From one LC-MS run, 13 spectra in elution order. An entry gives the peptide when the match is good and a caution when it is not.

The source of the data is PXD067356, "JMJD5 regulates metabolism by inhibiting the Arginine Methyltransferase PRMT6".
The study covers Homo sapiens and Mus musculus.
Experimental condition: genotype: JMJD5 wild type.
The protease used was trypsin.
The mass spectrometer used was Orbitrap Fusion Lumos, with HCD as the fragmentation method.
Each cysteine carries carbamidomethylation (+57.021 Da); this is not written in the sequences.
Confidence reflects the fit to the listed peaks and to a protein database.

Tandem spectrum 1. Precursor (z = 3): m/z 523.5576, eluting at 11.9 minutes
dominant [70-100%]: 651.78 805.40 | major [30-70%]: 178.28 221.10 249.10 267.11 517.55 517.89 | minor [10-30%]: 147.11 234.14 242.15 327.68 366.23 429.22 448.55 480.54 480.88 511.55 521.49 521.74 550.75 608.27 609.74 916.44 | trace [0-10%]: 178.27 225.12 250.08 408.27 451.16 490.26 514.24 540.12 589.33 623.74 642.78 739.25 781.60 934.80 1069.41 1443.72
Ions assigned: y1 +K at 147.11 | y2 +S at 234.14 | y9^2+ at 550.75 | y10^2+ +D at 608.27 | y11^2+ +S at 651.78 | y12^3+ +H at 480.54 | b2 +EH at 267.11 | y11-18^2+ at 642.78 | b2-18 at 249.10 | b4-18 at 451.16 | b10-18^2+ at 623.74 | precursor-18^3+ at 517.55 | y12^3+ 13C at 480.88 | precursor-18^3+ 13C at 517.89
Rank 1: EHSDYVRCGCASK (confidence 90%)
Cleavages seen: 6 of 12
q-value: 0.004

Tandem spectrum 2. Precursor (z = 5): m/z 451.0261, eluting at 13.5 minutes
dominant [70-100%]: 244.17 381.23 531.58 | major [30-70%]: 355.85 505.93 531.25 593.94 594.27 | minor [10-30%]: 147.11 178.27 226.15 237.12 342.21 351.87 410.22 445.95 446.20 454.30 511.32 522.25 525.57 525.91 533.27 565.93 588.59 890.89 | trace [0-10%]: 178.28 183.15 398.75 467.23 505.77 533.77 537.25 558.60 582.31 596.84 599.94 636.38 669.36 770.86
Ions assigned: y1 +K at 147.11 | y2 +P at 244.17 | y4 +PI at 454.30 | y5 +G at 511.32 | y10^2+ at 582.31 | b14^3+ at 537.25 | b16^3+ +MG at 599.94 | y2-18 at 226.15 | b16-17^2+ at 890.89
Rank 1: QEGHRHTNAGHRNNMGPIPK (confidence 90%)
Cleavages seen: 6 of 19
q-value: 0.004
Protein: Transcriptional repressor NF-X1 (NFX1, Q12986)
Protein's organism: Homo sapiens

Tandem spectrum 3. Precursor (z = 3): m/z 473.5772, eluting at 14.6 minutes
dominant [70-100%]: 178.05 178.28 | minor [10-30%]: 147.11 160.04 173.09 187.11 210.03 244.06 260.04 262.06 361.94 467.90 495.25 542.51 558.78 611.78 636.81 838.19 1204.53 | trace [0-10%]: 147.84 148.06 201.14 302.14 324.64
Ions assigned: no assignments
Rank 1: unidentified

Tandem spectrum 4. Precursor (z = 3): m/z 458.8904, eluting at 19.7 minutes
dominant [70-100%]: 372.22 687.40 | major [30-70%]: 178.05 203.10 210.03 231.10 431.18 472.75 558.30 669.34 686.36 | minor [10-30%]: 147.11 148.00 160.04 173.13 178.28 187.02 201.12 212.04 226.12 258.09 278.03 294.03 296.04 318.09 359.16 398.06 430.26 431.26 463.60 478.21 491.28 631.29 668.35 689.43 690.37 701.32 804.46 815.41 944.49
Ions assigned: y1 +K at 147.11 | y4 +ESK at 491.28 | y6 +PV at 687.40 | y8 +PC at 944.49 | y8^2+ at 472.75 | y11^2+ +SDD at 631.29 | b2 +LS at 201.12 | b4 +DD at 431.18 | a2 at 173.13 | SDD internal at 318.09
Rank 1: LSDDPCPVESKK (confidence 85%)
Cleavages seen: 6 of 11
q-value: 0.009
Protein: Mediator of RNA polymerase II transcription subunit 14 (MED14, O60244)
Protein's organism: Homo sapiens

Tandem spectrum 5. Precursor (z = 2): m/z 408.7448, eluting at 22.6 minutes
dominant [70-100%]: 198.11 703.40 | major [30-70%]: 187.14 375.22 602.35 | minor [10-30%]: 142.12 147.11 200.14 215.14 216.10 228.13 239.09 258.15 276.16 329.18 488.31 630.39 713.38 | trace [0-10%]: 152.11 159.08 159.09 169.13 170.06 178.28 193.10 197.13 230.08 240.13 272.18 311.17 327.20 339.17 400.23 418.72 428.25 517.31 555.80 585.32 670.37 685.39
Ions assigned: y1 +K at 147.11 | y2 +E at 276.16 | y3 +V at 375.22 | y4 +I at 488.31 | y5 +N at 602.35 | y6 +T at 703.40 | b2 +LT at 215.14 | b3 +N at 329.18 | y2-18 at 258.15 | y5-17 at 585.32 | y6-18 at 685.39 | b2-18 at 197.13 | b3-18 at 311.17 | a2 at 187.14 | NI-28 internal at 200.14 | TN internal at 216.10 | NI internal at 228.13 | NIV internal at 327.20 | TNIV internal at 428.25
Rank 1: LTNIVEK (confidence 95%)
Cleavages seen: 6 of 6
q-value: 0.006

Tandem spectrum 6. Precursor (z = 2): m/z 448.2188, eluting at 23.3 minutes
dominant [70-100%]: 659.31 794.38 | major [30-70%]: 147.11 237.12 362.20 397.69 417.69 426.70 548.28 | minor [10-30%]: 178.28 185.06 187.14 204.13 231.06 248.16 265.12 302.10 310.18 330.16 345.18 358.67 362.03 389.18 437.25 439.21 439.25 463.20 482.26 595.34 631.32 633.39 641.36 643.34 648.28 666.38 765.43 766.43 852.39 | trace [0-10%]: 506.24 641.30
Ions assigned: y1 +K at 147.11 | y2 +T at 248.16 | y3 +N at 362.20 | b6 at 648.28 | y3-17 at 345.18 | precursor-18^2+ at 439.21
Rank 1: GKSCTNTK (confidence 40%)

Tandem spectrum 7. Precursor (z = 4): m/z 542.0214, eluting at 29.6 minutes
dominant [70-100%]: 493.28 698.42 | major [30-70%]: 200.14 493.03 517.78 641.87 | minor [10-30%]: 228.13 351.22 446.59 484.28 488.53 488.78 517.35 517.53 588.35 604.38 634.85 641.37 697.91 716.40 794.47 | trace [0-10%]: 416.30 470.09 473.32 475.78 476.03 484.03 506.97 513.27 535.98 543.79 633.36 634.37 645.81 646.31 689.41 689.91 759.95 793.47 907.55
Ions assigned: no assignments
Rank 1: unknown
Part of the spectrum fits: NILPRGAAIQDGRLK (3+, m/z 541.32): b2 at 228.13 | y3 at 416.30 | y4 at 473.32 | y5 at 588.35 | y6 at 716.40 | b8 at 793.47

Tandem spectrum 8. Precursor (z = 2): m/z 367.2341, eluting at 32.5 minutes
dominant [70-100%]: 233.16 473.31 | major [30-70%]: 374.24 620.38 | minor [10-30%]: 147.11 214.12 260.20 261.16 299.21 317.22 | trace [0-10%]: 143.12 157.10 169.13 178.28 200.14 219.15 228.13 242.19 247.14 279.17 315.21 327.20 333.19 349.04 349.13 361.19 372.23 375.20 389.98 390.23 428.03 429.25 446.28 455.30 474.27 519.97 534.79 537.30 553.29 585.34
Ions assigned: y1 +K at 147.11 | y2 +I at 260.20 | y3 +G at 317.22 | y4 +G at 374.24 | y5 +V at 473.31 | y6 +F at 620.38 | b2 +IF at 261.16 | b5 +VGG at 474.27 | y2-18 at 242.19 | y3-18 at 299.21 | a2 at 233.16 | a5 at 446.28 | VG internal at 157.10 | VGG internal at 214.12 | FV-28 internal at 219.15 | GGI internal at 228.13 | FV internal at 247.14 | VGGI internal at 327.20 | FVGG internal at 361.19
Rank 1: IFVGGIK (confidence 45%); or LFVGGIK (confidence 45%); or LFVGGLK (confidence 5%)
The I/L forms fit the peaks equally well.

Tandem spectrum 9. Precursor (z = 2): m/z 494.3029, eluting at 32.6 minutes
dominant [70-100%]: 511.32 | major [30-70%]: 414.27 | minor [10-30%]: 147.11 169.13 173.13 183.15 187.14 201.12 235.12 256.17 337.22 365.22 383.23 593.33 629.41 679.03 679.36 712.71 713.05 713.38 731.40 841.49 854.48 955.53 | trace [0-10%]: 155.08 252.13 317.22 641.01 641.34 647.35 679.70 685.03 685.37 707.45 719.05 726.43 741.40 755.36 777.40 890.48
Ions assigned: no assignments
Rank 1: no reliable match

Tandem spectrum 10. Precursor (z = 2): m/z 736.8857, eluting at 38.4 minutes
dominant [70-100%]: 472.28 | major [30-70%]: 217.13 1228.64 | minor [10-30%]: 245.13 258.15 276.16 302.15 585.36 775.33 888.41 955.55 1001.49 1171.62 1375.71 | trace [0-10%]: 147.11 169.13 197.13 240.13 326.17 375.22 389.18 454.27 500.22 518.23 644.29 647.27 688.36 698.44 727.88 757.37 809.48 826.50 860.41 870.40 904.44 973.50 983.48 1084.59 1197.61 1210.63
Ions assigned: no assignments
Rank 1: none found

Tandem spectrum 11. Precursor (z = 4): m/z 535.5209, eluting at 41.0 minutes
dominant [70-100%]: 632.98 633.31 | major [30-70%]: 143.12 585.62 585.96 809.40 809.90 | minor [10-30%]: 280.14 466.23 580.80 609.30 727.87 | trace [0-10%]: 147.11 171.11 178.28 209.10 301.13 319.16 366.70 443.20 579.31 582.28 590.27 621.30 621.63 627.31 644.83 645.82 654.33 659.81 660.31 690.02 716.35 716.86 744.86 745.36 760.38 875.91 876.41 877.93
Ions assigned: no assignments
Rank 1: unassigned

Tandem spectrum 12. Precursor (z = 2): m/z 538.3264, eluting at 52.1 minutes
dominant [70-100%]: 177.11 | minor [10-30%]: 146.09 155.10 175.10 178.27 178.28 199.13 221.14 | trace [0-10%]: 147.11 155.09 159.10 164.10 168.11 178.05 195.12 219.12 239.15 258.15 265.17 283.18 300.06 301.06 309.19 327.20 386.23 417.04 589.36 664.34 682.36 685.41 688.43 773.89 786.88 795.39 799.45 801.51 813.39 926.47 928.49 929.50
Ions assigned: no assignments
Rank 1: no peptide assigned

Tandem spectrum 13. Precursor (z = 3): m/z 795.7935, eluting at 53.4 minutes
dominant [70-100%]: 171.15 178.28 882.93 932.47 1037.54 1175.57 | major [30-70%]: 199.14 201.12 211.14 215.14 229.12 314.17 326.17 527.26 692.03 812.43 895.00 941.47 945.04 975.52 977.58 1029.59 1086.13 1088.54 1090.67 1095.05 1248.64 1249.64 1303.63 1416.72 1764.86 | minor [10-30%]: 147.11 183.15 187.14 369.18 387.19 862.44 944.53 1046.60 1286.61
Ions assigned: y1 +K at 147.11 | y3^2+ +LL at 187.14 | y15^2+ at 895.00 | y16^2+ +V at 944.53 | y18^2+ +GL at 1029.59 | y19^2+ +L at 1086.13 | b2 +LT at 215.14 | LAE internal at 314.17 | y16^2+ 13C at 945.04
Rank 1: LTLGLVNEDVRVVQYLAELLK (confidence 85%)
Cleavages seen: 6 of 20
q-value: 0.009
Protein: Guanine nucleotide exchange protein SMCR8 (SMCR8, Q8TEV9)
Protein's organism: Homo sapiens